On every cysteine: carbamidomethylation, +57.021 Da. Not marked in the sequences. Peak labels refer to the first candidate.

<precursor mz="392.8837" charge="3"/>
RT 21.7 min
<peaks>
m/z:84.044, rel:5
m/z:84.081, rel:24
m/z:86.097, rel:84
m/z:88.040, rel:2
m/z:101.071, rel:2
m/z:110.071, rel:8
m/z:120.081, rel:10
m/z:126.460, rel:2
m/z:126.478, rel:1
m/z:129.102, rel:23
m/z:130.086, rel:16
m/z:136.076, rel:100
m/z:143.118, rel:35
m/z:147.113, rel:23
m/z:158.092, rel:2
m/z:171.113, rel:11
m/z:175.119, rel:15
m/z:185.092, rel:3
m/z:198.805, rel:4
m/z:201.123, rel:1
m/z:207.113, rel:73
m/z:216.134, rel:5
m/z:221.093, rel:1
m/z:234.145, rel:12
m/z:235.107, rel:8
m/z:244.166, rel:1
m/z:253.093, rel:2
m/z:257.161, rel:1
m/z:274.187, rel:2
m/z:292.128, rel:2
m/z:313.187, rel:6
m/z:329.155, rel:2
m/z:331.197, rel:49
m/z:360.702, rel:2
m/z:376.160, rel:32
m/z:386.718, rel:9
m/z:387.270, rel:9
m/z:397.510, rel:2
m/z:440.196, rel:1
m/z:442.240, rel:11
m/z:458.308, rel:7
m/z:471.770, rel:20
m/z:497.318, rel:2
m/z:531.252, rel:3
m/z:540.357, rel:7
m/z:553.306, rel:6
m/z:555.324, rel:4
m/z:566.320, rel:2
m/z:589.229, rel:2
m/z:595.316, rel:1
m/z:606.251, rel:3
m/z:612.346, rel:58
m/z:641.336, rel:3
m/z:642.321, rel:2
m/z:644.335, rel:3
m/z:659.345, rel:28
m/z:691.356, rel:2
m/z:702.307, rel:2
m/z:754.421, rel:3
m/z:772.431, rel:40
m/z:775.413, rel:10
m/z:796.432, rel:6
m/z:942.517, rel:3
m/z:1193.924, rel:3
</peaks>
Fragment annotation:
m/z 147.113: y_1 +K
m/z 234.145: y_2 +S
m/z 331.197: y_3 +P
m/z 659.345: y_6 +GRD
m/z 772.431: y_7 +L
m/z 386.718: y_7++
m/z 471.770: y_9++ +GI
m/z 553.306: y_10++ +Y
m/z 235.107: b_2 +AY
m/z 292.128: b_3 +G
m/z 129.102: y_1-H2O
m/z 130.086: y_1-NH3
m/z 216.134: y_2-H2O
m/z 313.187: y_3-H2O
m/z 641.336: y_6-H2O
m/z 642.321: y_6-NH3
m/z 754.421: y_7-H2O
m/z 207.113: a_2
m/z 143.118: int. GI-CO
m/z 171.113: int. GI
m/z 185.092: int. PS
m/z 221.093: int. YG
m/z 329.155: int. GRD
m/z 442.240: int. LGRD
m/z 84.081: Imm-K-NH3
m/z 86.097: Imm-L/I
m/z 88.040: Imm-D
m/z 136.076: Imm-Y
Candidate: AYGILGRDPSK (confidence 99%)
Mods: none; Elemental formula: C52H85N15O16; Mass error: -0.5 ppm; Bond coverage: 8 of 10; Precursor neutral mass: 1175.629 Da; Order not fixed by the main ion series: G6-D8

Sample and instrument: The biological material was derived from Sordaria macrospora. Recorded for this sample: strain: R19027 (wild type); genotype: wild type; genome: PRJNA391581; material: mycelium; time: 7 days; medium: BMM liquid medium; method: trypsin digestion, pH 8. Proteins were cut into peptides with trypsin.